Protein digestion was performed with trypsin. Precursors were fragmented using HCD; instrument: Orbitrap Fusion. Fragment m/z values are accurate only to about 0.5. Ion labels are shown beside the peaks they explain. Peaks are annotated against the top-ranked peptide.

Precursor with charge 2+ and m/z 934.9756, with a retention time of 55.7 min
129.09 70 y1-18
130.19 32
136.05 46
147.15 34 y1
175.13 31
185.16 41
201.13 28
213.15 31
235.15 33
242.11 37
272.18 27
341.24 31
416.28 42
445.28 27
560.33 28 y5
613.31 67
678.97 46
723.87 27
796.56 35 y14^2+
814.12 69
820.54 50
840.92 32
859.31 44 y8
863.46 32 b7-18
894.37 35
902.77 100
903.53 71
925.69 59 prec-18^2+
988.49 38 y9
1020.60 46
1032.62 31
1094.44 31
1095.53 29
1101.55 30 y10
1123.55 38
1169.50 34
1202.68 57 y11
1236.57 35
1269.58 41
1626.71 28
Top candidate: YNM(ox)ELTLEEAVRGVTK (confidence 90%)
Error: +0.9 ppm
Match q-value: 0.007
Stretches of unproven order: Y1-N2, M3-L5, E9-V11, R12-T15